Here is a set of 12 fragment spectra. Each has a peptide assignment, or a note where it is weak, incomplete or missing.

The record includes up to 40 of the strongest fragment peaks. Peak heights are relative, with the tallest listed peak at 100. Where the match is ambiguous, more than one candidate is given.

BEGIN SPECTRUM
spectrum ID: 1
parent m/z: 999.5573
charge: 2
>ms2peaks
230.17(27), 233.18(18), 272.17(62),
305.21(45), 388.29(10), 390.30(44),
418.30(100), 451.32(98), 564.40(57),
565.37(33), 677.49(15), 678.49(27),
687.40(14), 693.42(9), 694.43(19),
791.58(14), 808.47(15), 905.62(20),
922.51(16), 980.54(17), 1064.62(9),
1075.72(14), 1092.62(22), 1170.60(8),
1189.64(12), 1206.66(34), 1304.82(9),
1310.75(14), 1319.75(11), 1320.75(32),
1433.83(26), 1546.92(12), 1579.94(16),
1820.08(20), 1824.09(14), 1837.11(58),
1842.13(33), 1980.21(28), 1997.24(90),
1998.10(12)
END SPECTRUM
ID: [+304.2071]-YLW[+31.9898]IEEYLTK[+304.2071]
Match probability: 0.20
Not ruled out: [+304.2071]-LPLHGRAVRC[+57.0215]PFDR (prob. 0.15); anything else (prob. 0.65)
Annotation (best match): 305.21 is cleaved tag; 451.32 is y1; 1170.60 is b6; 1998.10 is prec

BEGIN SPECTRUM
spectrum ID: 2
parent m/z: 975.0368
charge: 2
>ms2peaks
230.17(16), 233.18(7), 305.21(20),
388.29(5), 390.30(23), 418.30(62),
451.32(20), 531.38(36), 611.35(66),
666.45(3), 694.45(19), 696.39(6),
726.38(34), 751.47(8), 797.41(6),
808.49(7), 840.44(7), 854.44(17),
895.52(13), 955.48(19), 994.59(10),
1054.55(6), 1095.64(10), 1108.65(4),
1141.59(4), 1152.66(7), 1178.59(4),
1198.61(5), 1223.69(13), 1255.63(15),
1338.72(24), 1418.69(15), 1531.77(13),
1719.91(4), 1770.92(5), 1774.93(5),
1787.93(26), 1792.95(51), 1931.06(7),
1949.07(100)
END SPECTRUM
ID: [+304.2071]-IIYGGSVTGAN[+0.9840]C[+57.0215]K[+304.2071]
Match probability: 0.99
Not ruled out: none found
Precursor mass error: +0.3 ppm
Source protein: Triosephosphate isomerase (TPI1, A0A9F2KUS9)
Organism: Python bivittatus
Annotation: 305.21 is cleaved tag; 390.30 is a1; 418.30 is b1; 451.32 is y1; 531.38 is b2; 611.35 is y2; 666.45 is a3; 694.45 is b3; 726.38 is y3; 751.47 is b4; 797.41 is y4; 808.49 is b5; 854.44 is y5; 895.52 is b6; 955.48 is y6; 994.59 is b7; 1054.55 is y7; 1095.64 is b8; 1141.59 is y8; 1152.66 is b9; 1198.61 is y9; 1223.69 is b10; 1255.63 is y10; 1338.72 is b11; 1418.69 is y11; 1531.77 is y12; 1949.07 is prec

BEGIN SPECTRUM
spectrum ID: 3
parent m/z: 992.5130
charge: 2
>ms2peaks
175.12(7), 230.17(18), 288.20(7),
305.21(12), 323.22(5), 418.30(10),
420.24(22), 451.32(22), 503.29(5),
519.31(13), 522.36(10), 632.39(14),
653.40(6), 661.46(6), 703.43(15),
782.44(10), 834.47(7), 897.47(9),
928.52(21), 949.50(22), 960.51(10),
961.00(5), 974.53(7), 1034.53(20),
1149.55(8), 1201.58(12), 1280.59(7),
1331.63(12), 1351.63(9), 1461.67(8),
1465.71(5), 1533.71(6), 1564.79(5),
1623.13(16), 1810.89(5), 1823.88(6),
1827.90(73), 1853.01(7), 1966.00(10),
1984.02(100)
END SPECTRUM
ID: [+304.2071]-DVLAMDHDEMAK[+304.2071] via the M+1 peak
Match probability: 0.99
Not ruled out: none found
Source protein: 6-phosphogluconate dehydrogenase, decarboxylating (PGD, A0A9F5IKN9)
Organism: Python bivittatus
Annotation: 305.21 is cleaved tag; 420.24 is b1; 451.32 is y1; 519.31 is b2; 522.36 is y2; 632.39 is b3; 653.40 is y3; 703.43 is b4; 782.44 is y4; 834.47 is b5; 897.47 is y5; 949.50 is b6; 1034.53 is y6; 1149.55 is y7; 1201.58 is b8; 1280.59 is y8; 1351.63 is y9; 1461.67 is b10

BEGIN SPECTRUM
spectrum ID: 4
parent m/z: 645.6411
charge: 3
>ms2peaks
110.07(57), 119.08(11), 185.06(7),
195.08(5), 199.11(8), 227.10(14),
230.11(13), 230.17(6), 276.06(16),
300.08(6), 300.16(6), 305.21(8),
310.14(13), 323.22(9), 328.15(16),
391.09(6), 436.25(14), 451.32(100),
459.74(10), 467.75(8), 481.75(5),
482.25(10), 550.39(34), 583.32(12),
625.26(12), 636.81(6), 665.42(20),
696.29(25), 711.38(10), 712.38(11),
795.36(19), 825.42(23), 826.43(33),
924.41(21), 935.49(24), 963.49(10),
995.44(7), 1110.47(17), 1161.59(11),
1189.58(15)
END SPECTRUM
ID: TQEEHAVEADC[+57.0215]DVK[+304.2071]
Match probability: 0.99
Not ruled out: none found
Precursor mass error: +0.1 ppm
Source protein: Alpha-2-HS-glycoprotein (AHSG, A0A9F2WAQ5)
Organism: Python bivittatus
Annotation: 110.07 is imm(H); 230.11 is b2; 276.06 is internal DC[+57.0215]; 300.16 is internal AVE; 305.21 is cleaved tag; 391.09 is internal DC[+57.0215]D; 451.32 is y1; 550.39 is y2; 625.26 is b5; 665.42 is y3; 696.29 is b6; 795.36 is b7; 924.41 is b8; 995.44 is b9; 1110.47 is b10

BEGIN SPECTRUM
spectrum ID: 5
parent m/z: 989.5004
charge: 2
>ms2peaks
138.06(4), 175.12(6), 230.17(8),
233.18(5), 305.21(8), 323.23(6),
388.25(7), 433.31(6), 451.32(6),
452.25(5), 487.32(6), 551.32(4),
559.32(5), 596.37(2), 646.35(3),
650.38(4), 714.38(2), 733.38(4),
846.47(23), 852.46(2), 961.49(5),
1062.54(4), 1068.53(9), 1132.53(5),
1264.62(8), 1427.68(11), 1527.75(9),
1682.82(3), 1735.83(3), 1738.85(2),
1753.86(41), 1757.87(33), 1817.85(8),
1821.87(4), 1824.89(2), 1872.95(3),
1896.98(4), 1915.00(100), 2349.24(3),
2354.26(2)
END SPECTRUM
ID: [+304.2071]-M[+15.9949]VYW[+15.9949]TDISSPSISR
Match probability: 0.90
Not ruled out: none found
Precursor mass error: +1.2 ppm
Source protein: Nidogen-1 (NID1, A0A9F2R418)
Organism: Python bivittatus
Annotation: 175.12 is y1; 305.21 is cleaved tag; 452.25 is b1; 487.32 is b2-CH4SO; 551.32 is b2; 559.32 is y5; 646.35 is y6; 650.38 is b3-CH4SO; 714.38 is b3; 733.38 is y7; 846.47 is y8; 852.46 is b4-CH4SO; 961.49 is y9; 1062.54 is y10; 1068.53 is b6-CH4SO; 1132.53 is b6; 1264.62 is y11; 1427.68 is y12

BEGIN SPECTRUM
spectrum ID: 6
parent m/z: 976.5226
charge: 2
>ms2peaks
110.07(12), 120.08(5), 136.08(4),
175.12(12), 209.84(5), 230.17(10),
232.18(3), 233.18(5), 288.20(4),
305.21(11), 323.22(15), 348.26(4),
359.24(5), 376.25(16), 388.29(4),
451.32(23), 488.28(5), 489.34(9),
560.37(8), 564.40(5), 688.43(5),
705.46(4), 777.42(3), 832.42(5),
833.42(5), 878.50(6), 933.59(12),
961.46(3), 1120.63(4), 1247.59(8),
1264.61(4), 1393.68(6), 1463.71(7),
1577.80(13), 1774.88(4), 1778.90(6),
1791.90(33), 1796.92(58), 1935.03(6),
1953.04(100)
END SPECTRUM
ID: [+304.2071]-ALAQW[+3.9949]LESQEEAIR
Match probability: 0.90
Not ruled out: none found
Precursor mass error: -1.5 ppm
Source protein: Leucine-rich single-pass membrane protein 2 (LOC103059381, A0A9F2KUW0)
Organism: Python bivittatus
Annotation: 175.12 is y1; 288.20 is y2; 305.21 is cleaved tag; 348.26 is a1; 359.24 is y3; 376.25 is b1; 488.28 is y4; 489.34 is b2; 560.37 is b3; 688.43 is b4; 832.42 is y7; 878.50 is b5; 961.46 is y8; 1120.63 is b7; 1247.59 is y10-NH3; 1264.61 is y10; 1463.71 is y12

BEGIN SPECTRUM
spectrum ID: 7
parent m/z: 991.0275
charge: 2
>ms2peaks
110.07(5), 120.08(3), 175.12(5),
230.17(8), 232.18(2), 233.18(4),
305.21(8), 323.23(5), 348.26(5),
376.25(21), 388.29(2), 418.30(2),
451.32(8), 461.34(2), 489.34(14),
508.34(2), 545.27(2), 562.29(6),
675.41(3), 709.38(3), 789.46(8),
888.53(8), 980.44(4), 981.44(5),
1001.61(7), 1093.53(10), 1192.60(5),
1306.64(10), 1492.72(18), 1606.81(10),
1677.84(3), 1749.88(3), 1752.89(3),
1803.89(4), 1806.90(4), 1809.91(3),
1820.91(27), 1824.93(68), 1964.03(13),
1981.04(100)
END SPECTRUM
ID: [+304.2071]-AIWNVISW[+15.9949]ENVSSR
Match probability: 0.70
Not ruled out: anything else (prob. 0.30)
Annotation: 175.12 is y1; 305.21 is cleaved tag; 348.26 is a1; 376.25 is b1; 461.34 is a2; 489.34 is b2; 545.27 is y5-NH3; 562.29 is y5; 675.41 is b3; 789.46 is b4; 888.53 is b5; 980.44 is y8; 981.44 is y8 isotope; 1001.61 is b6; 1093.53 is y9; 1192.60 is y10; 1306.64 is y11; 1492.72 is y12; 1981.04 is prec

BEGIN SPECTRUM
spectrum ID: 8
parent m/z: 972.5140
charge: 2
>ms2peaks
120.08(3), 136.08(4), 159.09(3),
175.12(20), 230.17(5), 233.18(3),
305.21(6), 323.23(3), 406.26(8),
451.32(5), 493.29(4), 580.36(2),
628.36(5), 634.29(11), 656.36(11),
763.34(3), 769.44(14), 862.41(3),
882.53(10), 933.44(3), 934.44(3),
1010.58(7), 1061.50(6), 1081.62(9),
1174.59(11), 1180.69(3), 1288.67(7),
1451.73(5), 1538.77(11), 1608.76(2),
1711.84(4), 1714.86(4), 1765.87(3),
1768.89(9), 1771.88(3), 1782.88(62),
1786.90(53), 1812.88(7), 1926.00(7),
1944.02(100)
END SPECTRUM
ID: [+304.2071]-TSYILQAVESAWDR via the M+1 peak
Match probability: 0.99
Not ruled out: none found
Source protein: Activating signal cointegrator 1 complex subunit 2 (ASCC2, A0A9F3QUJ3)
Organism: Python bivittatus
Annotation: 136.08 is imm(Y); 159.09 is imm(W); 175.12 is y1; 305.21 is cleaved tag; 406.26 is b1; 493.29 is b2; 628.36 is a3; 634.29 is y5; 656.36 is b3; 763.34 is y6; 769.44 is b4; 862.41 is y7; 882.53 is b5; 933.44 is y8; 934.44 is y8 isotope; 1010.58 is b6; 1061.50 is y9; 1081.62 is b7; 1174.59 is y10; 1180.69 is b8

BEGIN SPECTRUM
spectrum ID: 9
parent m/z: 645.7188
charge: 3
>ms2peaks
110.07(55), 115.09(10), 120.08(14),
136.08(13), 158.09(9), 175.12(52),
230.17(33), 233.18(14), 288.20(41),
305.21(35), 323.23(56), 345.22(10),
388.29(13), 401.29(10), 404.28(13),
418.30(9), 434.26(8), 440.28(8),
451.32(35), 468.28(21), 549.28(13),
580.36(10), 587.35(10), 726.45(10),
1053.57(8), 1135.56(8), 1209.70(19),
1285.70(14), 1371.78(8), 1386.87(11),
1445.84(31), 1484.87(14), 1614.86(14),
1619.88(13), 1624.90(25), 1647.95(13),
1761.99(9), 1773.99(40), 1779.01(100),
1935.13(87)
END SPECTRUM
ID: [+304.2071]-EDVQ[+0.9840]K[+304.2071]PVLELR
Match probability: 0.98
Not ruled out: none found
Precursor mass error: +0.6 ppm
Source protein: Titin (TTN, A0A9F5I8Y1)
Organism: Python bivittatus
Annotation: 158.09 is y1-NH3; 175.12 is y1; 288.20 is y2; 305.21 is cleaved tag; 434.26 is b1; 549.28 is b2; 726.45 is y6; 1209.70 is b5; 1386.87 is y9; 1484.87 is y10-NH3; 1647.95 is b9; 1935.13 is prec

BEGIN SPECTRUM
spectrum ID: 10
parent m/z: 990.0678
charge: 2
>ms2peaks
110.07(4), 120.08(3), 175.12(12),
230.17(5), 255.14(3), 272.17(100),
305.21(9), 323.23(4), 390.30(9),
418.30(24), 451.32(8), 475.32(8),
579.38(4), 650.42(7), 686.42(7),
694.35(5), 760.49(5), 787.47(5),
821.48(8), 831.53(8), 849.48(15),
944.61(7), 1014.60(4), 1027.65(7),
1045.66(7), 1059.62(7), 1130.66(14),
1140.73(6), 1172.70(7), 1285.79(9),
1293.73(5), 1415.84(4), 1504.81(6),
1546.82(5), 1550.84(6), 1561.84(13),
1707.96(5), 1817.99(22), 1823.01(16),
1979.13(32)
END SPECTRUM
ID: [+304.2071]-LGPNYPILLPLN[-17.0265]DPR
Match probability: 0.70
Not ruled out: anything else (prob. 0.30)
Annotation: 175.12 is y1; 255.14 is y2-NH3; 272.17 is y2; 305.21 is cleaved tag; 390.30 is a1; 418.30 is b1; 475.32 is b2; 686.42 is b4; 694.35 is y6; 821.48 is a5; 849.48 is b5; 1059.62 is b7; 1130.66 is y10; 1172.70 is b8; 1285.79 is b9; 1293.73 is y11; 1504.81 is y13; 1561.84 is y14; 1707.96 is b13; 1979.13 is prec

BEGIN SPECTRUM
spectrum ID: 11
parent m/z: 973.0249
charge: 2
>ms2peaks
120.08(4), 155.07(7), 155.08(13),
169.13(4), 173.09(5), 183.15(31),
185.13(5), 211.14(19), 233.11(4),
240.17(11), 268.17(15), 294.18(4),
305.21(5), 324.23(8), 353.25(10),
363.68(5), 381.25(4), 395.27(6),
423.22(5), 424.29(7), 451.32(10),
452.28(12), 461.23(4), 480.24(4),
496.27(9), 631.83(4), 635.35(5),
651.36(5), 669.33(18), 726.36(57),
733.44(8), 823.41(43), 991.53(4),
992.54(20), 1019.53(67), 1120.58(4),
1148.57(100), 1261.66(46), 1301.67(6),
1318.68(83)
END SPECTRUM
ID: [+304.2071]-FGC[+57.0215]GPPVELGPLLAVD
Match probability: 0.99
Not ruled out: none found
Precursor mass error: +0.1 ppm
Source protein: Titin (TTN, A0A9F5I8Y1)
Organism: Python bivittatus
Annotation: 120.08 is imm(F); 155.08 is internal GP; 183.15 is internal PL-CO; 185.13 is internal LA; 211.14 is internal PL; 233.11 is y2; 268.17 is internal LGP; 294.18 is internal PPV; 305.21 is cleaved tag; 324.23 is internal PLL; 381.25 is internal LGPL; 395.27 is internal PLLA; 423.22 is internal PPVE; 424.29 is a1; 452.28 is b1; 669.33 is b3; 726.36 is b4; 823.41 is b5; 991.53 is a7; 1019.53 is b7; 1120.58 is a8; 1148.57 is b8; 1261.66 is b9; 1318.68 is b10

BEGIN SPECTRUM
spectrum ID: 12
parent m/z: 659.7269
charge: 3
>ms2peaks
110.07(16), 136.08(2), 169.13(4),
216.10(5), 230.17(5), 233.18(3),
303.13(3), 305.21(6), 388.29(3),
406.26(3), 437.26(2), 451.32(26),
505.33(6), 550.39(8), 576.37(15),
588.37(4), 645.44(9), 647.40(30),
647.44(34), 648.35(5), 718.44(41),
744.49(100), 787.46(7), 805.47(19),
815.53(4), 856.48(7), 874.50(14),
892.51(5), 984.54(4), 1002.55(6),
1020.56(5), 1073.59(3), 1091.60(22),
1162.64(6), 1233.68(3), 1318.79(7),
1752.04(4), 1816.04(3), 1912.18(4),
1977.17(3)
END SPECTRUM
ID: [+304.2071]-TVAAASSQAAAPPVK[+304.2071]
Match probability: 0.99
Not ruled out: none found
Precursor mass error: +1.9 ppm
Source protein: Acetyltransferase component of pyruvate dehydrogenase complex (DLAT, A0A9F5ITD0)
Organism: Python bivittatus
Annotation: 216.10 is internal SQ; 303.13 is internal SSQ; 305.21 is cleaved tag; 406.26 is b1; 451.32 is y1; 505.33 is b2; 550.39 is y2; 576.37 is b3; 647.40 is b4; 647.44 is y3; 718.44 is b5; 744.49 is y4; 787.46 is b6-H2O; 805.47 is b6; 815.53 is y5; 874.50 is b7-H2O; 892.51 is b7; 1002.55 is b8-H2O; 1020.56 is b8; 1073.59 is b9-H2O; 1091.60 is b9; 1162.64 is b10; 1233.68 is b11; 1977.17 is prec

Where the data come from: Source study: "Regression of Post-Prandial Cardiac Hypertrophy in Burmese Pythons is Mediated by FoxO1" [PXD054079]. Derived from Python bivittatus. Protein digestion was performed with trypsin. Data acquired on Q Exactive HF-X. The peak lists were processed by MaxQuant, which moves fragments of known charge to their 1+ m/z.